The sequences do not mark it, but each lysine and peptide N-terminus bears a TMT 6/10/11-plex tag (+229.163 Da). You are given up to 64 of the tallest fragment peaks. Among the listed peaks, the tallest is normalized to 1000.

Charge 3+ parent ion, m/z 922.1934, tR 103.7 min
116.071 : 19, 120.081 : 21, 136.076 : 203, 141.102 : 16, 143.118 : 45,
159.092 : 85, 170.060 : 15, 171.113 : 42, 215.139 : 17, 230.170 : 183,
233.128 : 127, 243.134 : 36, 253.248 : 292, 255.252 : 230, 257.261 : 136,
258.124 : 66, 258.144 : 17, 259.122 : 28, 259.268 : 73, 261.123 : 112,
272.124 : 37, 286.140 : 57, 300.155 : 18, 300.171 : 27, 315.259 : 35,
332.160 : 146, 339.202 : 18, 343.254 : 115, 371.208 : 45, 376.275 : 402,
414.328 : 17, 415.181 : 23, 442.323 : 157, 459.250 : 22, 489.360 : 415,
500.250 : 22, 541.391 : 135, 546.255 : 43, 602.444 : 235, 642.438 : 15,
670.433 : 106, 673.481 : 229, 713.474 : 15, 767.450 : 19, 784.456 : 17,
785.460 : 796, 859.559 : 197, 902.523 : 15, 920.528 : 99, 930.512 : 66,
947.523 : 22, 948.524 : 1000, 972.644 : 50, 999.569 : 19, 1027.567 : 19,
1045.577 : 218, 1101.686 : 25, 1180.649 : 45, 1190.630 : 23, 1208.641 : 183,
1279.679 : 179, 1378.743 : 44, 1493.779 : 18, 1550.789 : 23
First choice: LVVEDYPYAVDGLEIWAIIK (prob. 99%)
Modified residues: only the fixed ones | Monoisotopic mass: 2763.5505 Da | Precursor error: +2.9 ppm | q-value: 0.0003
Peak labels:
376.275 → y(1) +K
489.360 → y(2) +I
602.444 → y(3) +I
673.481 → y(4) +A
859.559 → y(5) +W
972.644 → y(6) +I
1101.686 → y(7) +E
343.254 → b(1) +L
442.323 → b(2) +V
541.391 → b(3) +V
670.433 → b(4) +E
785.460 → b(5) +D
948.524 → b(6) +Y
1045.577 → b(7) +P
1208.641 → b(8) +Y
1279.679 → b(9) +A
1378.743 → b(10) +V
1493.779 → b(11) +D
1550.789 → b(12) +G
767.450 → b(5)-H2O
930.512 → b(6)-H2O
1027.567 → b(7)-H2O
1190.630 → b(8)-H2O
315.259 → a(1)
414.328 → a(2)
642.438 → a(4)
920.528 → a(6)
1180.649 → a(8)
143.118 → int AV-CO
171.113 → int AV
215.139 → int LE-CO
233.128 → int YP-CO
243.134 → int LE
258.124 → int WA
261.123 → int YP
272.124 → int VDG
286.140 → int AVD
300.155 → int GLE
300.171 → int IW
332.160 → int PYA
371.208 → int IWA
415.181 → int DGLE
500.250 → int EIWA
546.255 → int PYAVD
136.076 → imm Y
159.092 → imm W
230.170 → intact tag

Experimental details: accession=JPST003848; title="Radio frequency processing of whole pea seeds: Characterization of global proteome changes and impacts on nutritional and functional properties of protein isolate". The origin of the sample is Lathyrus oleraceus subsp. oleraceus. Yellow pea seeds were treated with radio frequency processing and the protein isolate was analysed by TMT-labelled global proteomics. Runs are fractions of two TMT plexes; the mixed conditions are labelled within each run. Recorded for this sample: material: seed protein isolate. For digestion, trypsin was used. What were the spectra measured on? Q Exactive.